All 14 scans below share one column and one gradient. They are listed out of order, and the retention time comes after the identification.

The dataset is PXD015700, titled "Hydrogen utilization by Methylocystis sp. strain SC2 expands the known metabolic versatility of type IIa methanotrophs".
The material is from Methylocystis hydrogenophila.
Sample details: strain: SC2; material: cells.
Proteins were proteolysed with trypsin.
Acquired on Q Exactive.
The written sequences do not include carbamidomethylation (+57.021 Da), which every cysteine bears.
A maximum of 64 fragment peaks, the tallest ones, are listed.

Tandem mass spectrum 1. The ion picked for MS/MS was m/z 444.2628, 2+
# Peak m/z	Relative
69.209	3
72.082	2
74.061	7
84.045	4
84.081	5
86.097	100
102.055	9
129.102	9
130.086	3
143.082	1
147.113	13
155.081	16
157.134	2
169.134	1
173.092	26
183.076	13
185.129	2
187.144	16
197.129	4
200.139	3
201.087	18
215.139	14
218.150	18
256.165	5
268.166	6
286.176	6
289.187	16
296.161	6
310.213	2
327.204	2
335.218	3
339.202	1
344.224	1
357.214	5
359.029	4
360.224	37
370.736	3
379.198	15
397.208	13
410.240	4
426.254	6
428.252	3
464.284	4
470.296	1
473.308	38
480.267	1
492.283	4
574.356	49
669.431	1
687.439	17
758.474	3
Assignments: 147.113: y1 +K | 218.150: y2 +A | 289.187: y3 +A | 360.224: y4 +A | 473.308: y5 +L | 574.356: y6 +T | 687.439: y7 +L | 344.224: y7 2+ | 758.474: y8 +A | 201.087: b2 +EA | 129.102: y1-H2O | 130.086: y1-NH3 | 200.139: y2-H2O | 669.431: y7-H2O | 335.218: y7-H2O 2+ | 370.736: y8-H2O 2+ | 183.076: b2-H2O | 296.161: b3-H2O | 397.208: b4-H2O | 102.055: a1 | 173.092: a2 | 286.176: a3 | 143.082: internal AA | 157.134: internal AL-CO | 185.129: internal AL | 187.144: internal LT-CO | 197.129: internal LT-H2O | 215.139: internal LT | 256.165: internal LAA | 327.204: internal LAAA | 357.214: internal TLAA | 74.061: imm. T | 84.045: imm. E-H2O | 84.081: imm. K-NH3 | 86.097: imm. L/I
Rank 1: EALTLAAAK
Estimated confidence: 0.99
Elution time: 40.8 minutes

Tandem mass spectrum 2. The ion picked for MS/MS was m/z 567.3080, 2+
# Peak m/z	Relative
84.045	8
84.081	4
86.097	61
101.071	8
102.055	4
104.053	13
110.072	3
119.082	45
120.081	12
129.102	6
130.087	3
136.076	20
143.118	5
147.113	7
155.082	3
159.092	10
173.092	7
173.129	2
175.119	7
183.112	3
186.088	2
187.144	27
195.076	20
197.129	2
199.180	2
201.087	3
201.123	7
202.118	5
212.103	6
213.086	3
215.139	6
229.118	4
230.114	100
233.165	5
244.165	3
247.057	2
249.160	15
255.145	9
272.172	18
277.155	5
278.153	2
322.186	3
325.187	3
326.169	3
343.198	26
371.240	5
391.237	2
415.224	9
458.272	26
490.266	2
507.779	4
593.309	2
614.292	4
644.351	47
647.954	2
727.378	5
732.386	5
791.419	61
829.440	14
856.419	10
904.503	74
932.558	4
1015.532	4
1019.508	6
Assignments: 175.119: y1 +R | 272.172: y2 +P | 371.240: y3 +V | 458.272: y4 +S | 644.351: y5 +W | 791.419: y6 +F | 904.503: y7 +L | 230.114: b2 +TQ | 343.198: b3 +L | 490.266: b4 +F | 255.145: y2-NH3 | 1015.532: y8-NH3 | 507.779: y8-H2O 2+ | 212.103: b2-H2O | 213.086: b2-NH3 | 325.187: b3-H2O | 326.169: b3-NH3 | 202.118: a2 | 197.129: internal VP | 84.045: imm. Q-NH3 | 86.097: imm. L/I | 101.071: imm. Q | 120.081: imm. F | 159.092: imm. W
Rank 1: TQLFWSVPR
Estimated confidence: 0.99
Elution time: 78.0 minutes

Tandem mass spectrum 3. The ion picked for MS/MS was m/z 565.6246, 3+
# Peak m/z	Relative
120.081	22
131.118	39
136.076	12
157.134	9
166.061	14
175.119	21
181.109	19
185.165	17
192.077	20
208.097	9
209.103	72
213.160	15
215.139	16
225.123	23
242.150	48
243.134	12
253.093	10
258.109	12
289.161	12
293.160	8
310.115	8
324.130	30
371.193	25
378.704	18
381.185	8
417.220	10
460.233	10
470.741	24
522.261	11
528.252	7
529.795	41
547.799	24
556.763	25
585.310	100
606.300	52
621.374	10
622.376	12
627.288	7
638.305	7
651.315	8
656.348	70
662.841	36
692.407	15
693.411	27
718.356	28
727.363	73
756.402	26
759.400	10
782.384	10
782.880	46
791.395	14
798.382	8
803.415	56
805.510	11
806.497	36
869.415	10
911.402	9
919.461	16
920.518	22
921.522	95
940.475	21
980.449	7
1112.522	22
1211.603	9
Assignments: 175.119: y1 +R | 289.161: y3 +GG | 417.220: y4 +Q | 585.310: y6 +PA | 293.160: y6 2+ | 656.348: y7 +A | 803.415: y8 +F | 940.475: y9 +H | 470.741: y9 2+ | 528.252: y10 2+ +D | 1112.522: y11 +G | 556.763: y11 2+ | 1211.603: y12 +V | 606.300: y12 2+ | 662.841: y13 2+ +I | 727.363: y14 2+ +E | 791.395: y15 2+ +Q | 242.150: b2 +IQ | 371.193: b3 +E | 718.356: y14-H2O 2+ | 782.384: y15-H2O 2+ | 782.880: y15-NH3 2+ | 225.123: b2-NH3 | 185.165: internal IV-CO | 213.160: internal IV | 215.139: internal EI-CO | 243.134: internal EI | 253.093: internal DH | 258.109: internal QE | 310.115: internal GDH | 120.081: imm. F
Rank 1: IQEIVGDHFAPAQGGR
Estimated confidence: 0.99
Elution time: 48.7 minutes

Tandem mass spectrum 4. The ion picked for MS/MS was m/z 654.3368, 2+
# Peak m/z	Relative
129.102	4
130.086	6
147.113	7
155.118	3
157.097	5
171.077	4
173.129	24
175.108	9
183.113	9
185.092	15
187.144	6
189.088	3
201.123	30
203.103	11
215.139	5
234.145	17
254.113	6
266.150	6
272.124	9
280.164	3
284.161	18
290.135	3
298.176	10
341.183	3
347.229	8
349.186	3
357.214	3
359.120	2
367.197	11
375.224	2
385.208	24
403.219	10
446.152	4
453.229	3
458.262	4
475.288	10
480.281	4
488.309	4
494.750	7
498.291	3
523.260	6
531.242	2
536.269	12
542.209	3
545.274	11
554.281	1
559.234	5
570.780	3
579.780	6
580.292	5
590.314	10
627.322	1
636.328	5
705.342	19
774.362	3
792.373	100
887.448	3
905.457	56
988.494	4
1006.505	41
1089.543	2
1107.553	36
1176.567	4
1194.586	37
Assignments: 147.113: y1 +K | 234.145: y2 +S | 347.229: y3 +L | 475.288: y4 +Q | 590.314: y5 +D | 705.342: y6 +D | 792.373: y7 +S | 905.457: y8 +L | 453.229: y8 2+ | 1006.505: y9 +T | 1107.553: y10 +T | 554.281: y10 2+ | 1194.586: y11 +S | 201.123: b2 +IS | 403.219: b4 +TT | 129.102: y1-H2O | 130.086: y1-NH3 | 458.262: y4-NH3 | 774.362: y7-H2O | 887.448: y8-H2O | 988.494: y9-H2O | 494.750: y9-H2O 2+ | 1089.543: y10-H2O | 545.274: y10-H2O 2+ | 1176.567: y11-H2O | 183.113: b2-H2O | 284.161: b3-H2O | 385.208: b4-H2O | 498.291: b5-H2O | 173.129: a2 | 375.224: a4 | 171.077: internal ST-H2O | 175.108: internal TT-CO | 185.092: internal TT-H2O | 187.144: internal TL-CO | 189.088: internal ST | 203.103: internal TT | 215.139: internal TL | 272.124: internal STT-H2O | 290.135: internal STT | 359.120: internal DDQ | 446.152: internal SDDQ
Rank 1: ISTTLSDDQLSK
Estimated confidence: 0.99
Elution time: 42.8 minutes

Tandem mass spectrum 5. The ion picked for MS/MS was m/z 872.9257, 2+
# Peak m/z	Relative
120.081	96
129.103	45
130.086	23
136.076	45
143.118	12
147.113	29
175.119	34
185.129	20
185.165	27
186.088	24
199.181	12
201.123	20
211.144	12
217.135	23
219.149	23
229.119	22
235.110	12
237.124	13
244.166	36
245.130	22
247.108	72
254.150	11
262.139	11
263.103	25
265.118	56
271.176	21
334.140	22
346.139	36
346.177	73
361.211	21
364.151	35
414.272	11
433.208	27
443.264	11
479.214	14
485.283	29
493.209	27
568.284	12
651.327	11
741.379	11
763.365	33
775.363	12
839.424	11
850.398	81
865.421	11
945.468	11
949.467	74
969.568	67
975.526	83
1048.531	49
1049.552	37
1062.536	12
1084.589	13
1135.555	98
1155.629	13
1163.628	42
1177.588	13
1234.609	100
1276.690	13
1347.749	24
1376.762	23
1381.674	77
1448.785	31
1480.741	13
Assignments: 147.113: y1 +K | 262.139: y2 +D | 361.211: y3 +V | 763.365: y7 | 850.398: y8 +S | 949.467: y9 +V | 1048.531: y10 +V | 1177.588: y11 +E | 1234.609: y12 +G | 1381.674: y13 +F | 1480.741: y14 +V | 265.118: b2 +YT | 568.284: b5 +VFG | 129.103: y1-H2O | 130.086: y1-NH3 | 247.108: b2-H2O | 346.177: b3-H2O | 237.124: a2 | 201.123: internal TV | 229.119: internal EV | 334.140: internal FGE | 433.208: internal VFGE | 120.081: imm. F | 136.076: imm. Y
Rank 1: YTVFGEVVSGMDVVDK
Estimated confidence: 0.99
Elution time: 107.3 minutes

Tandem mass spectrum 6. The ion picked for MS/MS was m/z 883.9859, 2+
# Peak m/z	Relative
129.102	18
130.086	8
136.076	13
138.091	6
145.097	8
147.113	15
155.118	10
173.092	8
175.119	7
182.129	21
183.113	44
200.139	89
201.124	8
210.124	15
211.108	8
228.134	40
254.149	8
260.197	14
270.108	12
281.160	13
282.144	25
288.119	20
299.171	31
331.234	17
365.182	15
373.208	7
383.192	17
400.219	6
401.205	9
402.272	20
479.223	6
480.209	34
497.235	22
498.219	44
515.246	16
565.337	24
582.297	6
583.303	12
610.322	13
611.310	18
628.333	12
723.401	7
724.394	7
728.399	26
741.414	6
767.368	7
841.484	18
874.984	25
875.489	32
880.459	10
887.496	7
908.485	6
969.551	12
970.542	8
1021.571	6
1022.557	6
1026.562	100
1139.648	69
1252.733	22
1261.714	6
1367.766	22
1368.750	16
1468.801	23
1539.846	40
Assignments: 147.113: y1 +K | 260.197: y2 +L | 331.234: y3 +A | 402.272: y4 +A | 565.337: y5 +Y | 728.399: y6 +Y | 841.484: y7 +L | 969.551: y8 +Q | 1026.562: y9 +G | 1139.648: y10 +L | 1252.733: y11 +I | 1367.766: y12 +D | 1468.801: y13 +T | 1539.846: y14 +A | 228.134: b2 +QV | 299.171: b3 +A | 400.219: b4 +T | 515.246: b5 +D | 628.333: b6 +I | 741.414: b7 +L | 129.102: y1-H2O | 130.086: y1-NH3 | 210.124: b2-H2O | 211.108: b2-NH3 | 281.160: b3-H2O | 282.144: b3-NH3 | 383.192: b4-NH3 | 497.235: b5-H2O | 498.219: b5-NH3 | 610.322: b6-H2O | 611.310: b6-NH3 | 723.401: b7-H2O | 724.394: b7-NH3 | 908.485: b9-H2O | 1021.571: b10-H2O | 1022.557: b10-NH3 | 200.139: a2 | 874.984: prec-H2O 2+ | 145.097: internal AT-CO | 173.092: internal AT | 270.108: internal ATD-H2O | 288.119: internal ATD | 401.205: internal ATDI | 136.076: imm. Y | 875.489: prec-H2O 2+ M+1
Rank 1: QVATDILGQLYYAALK
Estimated confidence: 0.99
Elution time: 115.1 minutes

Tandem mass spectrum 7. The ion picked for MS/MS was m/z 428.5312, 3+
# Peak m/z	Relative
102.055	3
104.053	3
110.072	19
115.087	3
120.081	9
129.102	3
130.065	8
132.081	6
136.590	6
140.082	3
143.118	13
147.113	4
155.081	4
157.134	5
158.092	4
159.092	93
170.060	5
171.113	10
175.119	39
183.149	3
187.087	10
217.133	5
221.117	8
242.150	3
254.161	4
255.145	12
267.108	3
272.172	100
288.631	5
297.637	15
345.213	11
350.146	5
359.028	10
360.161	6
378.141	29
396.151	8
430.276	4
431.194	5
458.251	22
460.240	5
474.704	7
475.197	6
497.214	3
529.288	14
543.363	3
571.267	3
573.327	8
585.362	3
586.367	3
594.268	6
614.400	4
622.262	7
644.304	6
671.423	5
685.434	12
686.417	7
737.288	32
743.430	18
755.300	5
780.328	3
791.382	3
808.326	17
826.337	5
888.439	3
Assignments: 175.119: y1 +R | 272.172: y2 +P | 136.590: y2 2+ | 458.251: y3 +W | 529.288: y4 +A | 791.382: y6 +FD | 888.439: y7 +P | 396.151: b3 +EEH | 755.300: b6 +PFD | 826.337: b7 +A | 158.092: y1-NH3 | 254.161: y2-H2O | 255.145: y2-NH3 | 221.117: y3-NH3 2+ | 378.141: b3-H2O | 475.197: b4-H2O | 622.262: b5-H2O | 737.288: b6-H2O | 808.326: b7-H2O | 102.055: a1 | 267.108: internal EH | 431.194: internal PFDA | 497.214: internal HPFD | 110.072: imm. H | 120.081: imm. F | 159.092: imm. W
Rank 1: EEHPFDAWPR
Estimated confidence: 0.99
Elution time: 52.6 minutes

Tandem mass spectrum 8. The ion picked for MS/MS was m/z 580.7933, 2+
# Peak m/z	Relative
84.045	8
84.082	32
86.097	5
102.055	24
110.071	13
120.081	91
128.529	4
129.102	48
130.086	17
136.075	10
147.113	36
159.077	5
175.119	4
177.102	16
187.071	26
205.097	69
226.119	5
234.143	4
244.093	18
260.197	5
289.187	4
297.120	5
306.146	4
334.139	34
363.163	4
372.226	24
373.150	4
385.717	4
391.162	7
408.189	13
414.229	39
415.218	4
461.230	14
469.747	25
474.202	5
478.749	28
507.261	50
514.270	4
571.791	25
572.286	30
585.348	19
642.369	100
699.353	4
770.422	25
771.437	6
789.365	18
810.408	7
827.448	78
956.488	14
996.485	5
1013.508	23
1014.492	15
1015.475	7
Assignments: 147.113: y1 +K | 372.226: y3 +PQ | 585.348: y5 +GR | 642.369: y6 +G | 770.422: y7 +Q | 385.717: y7 2+ | 827.448: y8 +G | 414.229: y8 2+ | 956.488: y9 +E | 478.749: y9 2+ | 1013.508: y10 +G | 507.261: y10 2+ | 205.097: b2 +FG | 334.139: b3 +E | 391.162: b4 +G | 789.365: b8 | 129.102: y1-H2O | 130.086: y1-NH3 | 469.747: y9-H2O 2+ | 996.485: y10-NH3 | 373.150: b4-H2O | 177.102: a2 | 306.146: a3 | 571.791: prec-H2O 2+ | 572.286: prec-NH3 2+ | 159.077: internal GE-CO | 187.071: internal GE | 226.119: internal PQ | 244.093: internal GEG | 84.045: imm. E-H2O | 84.082: imm. K-NH3 | 102.055: imm. E | 120.081: imm. F
Rank 1: FGEGQGGRPQK
Estimated confidence: 0.99
Elution time: 10.9 minutes

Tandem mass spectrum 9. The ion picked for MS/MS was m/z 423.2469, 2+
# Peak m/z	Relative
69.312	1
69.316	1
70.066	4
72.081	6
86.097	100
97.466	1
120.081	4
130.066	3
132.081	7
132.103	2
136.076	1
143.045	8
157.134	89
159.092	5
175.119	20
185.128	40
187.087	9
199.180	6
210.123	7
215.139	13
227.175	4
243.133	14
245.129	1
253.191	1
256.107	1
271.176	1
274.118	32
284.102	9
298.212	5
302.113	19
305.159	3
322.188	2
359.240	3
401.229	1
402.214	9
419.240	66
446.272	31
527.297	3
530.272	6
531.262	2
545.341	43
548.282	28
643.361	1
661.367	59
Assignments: 175.119: y1 +R | 322.188: y2 +F | 419.240: y3 +P | 548.282: y4 +E | 661.367: y5 +L | 185.128: b2 +AL | 298.212: b3 +L | 305.159: y2-NH3 | 401.229: y3-H2O | 402.214: y3-NH3 | 530.272: y4-H2O | 643.361: y5-H2O | 157.134: a2 | 199.180: internal LL-CO | 215.139: internal LE-CO | 227.175: internal LL | 243.133: internal LE | 245.129: internal PF | 70.066: imm. P | 86.097: imm. L/I | 120.081: imm. F
Rank 1: ALLEPFR
Estimated confidence: 0.99
Elution time: 64.5 minutes

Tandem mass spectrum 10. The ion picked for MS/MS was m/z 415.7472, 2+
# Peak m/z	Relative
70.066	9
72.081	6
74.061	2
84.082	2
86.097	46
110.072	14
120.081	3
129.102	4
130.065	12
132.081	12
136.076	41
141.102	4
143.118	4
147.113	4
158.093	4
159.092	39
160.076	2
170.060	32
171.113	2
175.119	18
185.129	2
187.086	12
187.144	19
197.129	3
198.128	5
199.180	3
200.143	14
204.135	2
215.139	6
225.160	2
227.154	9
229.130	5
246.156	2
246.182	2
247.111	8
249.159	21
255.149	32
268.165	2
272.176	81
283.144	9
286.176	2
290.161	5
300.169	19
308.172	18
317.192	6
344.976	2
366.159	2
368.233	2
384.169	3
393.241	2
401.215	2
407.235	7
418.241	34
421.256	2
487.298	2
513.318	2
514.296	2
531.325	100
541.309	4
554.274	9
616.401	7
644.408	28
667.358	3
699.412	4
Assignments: 175.119: y1 +R | 246.156: y2 +A | 317.192: y3 +A | 418.241: y4 +T | 531.325: y5 +I | 644.408: y6 +I | 300.169: b2 +WI | 158.093: y1-NH3 | 229.130: y2-NH3 | 401.215: y4-NH3 | 513.318: y5-H2O | 272.176: a2 | 407.235: prec-NH3 2+ | 187.144: internal IT-CO | 197.129: internal IT-H2O | 215.139: internal IT | 268.165: internal ITA-H2O | 286.176: internal ITA | 74.061: imm. T | 86.097: imm. L/I | 159.092: imm. W
Rank 1: WIITAAR
Estimated confidence: 0.99
Elution time: 55.3 minutes

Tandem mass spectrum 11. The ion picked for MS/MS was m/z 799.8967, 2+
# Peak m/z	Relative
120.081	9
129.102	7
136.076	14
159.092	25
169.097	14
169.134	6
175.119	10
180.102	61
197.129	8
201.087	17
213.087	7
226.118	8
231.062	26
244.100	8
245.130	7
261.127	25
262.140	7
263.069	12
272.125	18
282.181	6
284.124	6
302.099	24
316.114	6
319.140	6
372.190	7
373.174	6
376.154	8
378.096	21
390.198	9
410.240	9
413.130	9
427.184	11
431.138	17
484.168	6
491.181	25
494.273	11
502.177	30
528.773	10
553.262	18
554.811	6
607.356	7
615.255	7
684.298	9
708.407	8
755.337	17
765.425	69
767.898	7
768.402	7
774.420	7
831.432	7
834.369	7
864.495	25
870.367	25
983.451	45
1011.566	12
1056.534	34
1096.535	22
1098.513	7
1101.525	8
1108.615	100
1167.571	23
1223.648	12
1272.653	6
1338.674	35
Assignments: 175.119: y1 +R | 494.273: y4 +TFA | 607.356: y5 +I | 708.407: y6 +T | 765.425: y7 +G | 864.495: y8 +V | 1011.566: y9 +F | 1108.615: y10 +P | 554.811: y10 2+ | 1223.648: y11 +D | 1338.674: y12 +D | 261.127: b2 +IM(ox) | 376.154: b3 +D | 491.181: b4 +D | 834.369: b7 +PFV | 197.129: b2-CH4SO | 427.184: b4-CH4SO | 767.898: prec-CH4SO 2+ | 378.096: internal M(ox)DD | 120.081: imm. F | 768.402: prec-CH4SO 2+ M+1
Rank 1: IM(ox)DDPFVGTITFAR
Estimated confidence: 0.99
Elution time: 87.7 minutes

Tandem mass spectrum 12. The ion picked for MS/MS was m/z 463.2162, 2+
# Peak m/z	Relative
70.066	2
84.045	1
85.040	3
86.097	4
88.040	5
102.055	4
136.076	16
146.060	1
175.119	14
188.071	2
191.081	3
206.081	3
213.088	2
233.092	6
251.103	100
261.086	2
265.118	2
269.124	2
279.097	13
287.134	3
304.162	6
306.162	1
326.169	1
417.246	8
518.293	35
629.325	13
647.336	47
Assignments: 175.119: y1 +R | 304.162: y2 +E | 417.246: y3 +I | 518.293: y4 +T | 647.336: y5 +E | 279.097: b2 +DY | 287.134: y2-NH3 | 629.325: y5-H2O | 261.086: b2-H2O | 88.040: a1 | 251.103: a2 | 84.045: imm. E-H2O | 86.097: imm. L/I | 102.055: imm. E | 136.076: imm. Y
Rank 1: DYETIER
Estimated confidence: 0.99
Elution time: 27.4 minutes

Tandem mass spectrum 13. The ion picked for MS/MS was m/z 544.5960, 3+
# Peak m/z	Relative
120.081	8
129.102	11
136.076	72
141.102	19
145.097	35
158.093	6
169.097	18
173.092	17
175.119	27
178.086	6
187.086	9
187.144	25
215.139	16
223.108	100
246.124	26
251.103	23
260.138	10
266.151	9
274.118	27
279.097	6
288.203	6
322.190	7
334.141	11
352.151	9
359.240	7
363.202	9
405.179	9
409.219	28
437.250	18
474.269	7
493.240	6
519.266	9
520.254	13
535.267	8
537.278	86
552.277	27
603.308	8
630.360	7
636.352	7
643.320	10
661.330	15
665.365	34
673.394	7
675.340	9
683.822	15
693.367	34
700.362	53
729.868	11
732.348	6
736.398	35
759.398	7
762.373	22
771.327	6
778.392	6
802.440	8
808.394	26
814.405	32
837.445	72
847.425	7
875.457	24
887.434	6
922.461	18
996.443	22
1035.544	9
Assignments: 175.119: y1 +R | 322.190: y2 +F | 409.219: y3 +S | 537.278: y4 +Q | 636.352: y5 +V | 693.367: y6 +G | 808.394: y7 +D | 683.822: y13 2+ | 732.348: y14 2+ +P | 169.097: b2 +AP | 266.151: b3 +P | 363.202: b4 +P | 661.330: b8 | 996.443: b11 +YDG | 158.093: y1-NH3 | 519.266: y4-H2O | 520.254: y4-NH3 | 260.138: y4-H2O 2+ | 643.320: b8-H2O | 141.102: a2 | 493.240: internal PPPGGS | 120.081: imm. F | 136.076: imm. Y
Rank 1: APPPPGGSYDGVQSFR
Estimated confidence: 0.99
Elution time: 50.2 minutes

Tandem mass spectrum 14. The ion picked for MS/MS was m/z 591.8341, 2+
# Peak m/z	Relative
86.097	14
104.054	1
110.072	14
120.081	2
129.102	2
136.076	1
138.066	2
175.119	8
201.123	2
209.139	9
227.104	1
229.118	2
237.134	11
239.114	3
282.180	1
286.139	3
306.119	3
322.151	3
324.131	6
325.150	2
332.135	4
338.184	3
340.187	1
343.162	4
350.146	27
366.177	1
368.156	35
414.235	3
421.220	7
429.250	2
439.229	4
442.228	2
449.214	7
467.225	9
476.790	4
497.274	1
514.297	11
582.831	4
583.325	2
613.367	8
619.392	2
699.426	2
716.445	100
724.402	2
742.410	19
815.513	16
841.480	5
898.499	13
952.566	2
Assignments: 175.119: y1 +R | 619.392: y5 | 716.445: y6 +P | 815.513: y7 +V | 952.566: y8 +H | 476.790: y8 2+ | 368.156: b3 +ETH | 467.225: b4 +V | 350.146: b3-H2O | 449.214: b4-H2O | 439.229: b8-H2O 2+ | 582.831: prec-H2O 2+ | 583.325: prec-NH3 2+ | 209.139: internal HV-CO | 237.134: internal HV | 239.114: internal TH | 282.180: internal PAL | 338.184: internal THV | 429.250: internal PALF | 86.097: imm. L/I | 110.072: imm. H | 120.081: imm. F
Rank 1: ETHVPALFLR
Estimated confidence: 0.99
Elution time: 65.2 minutes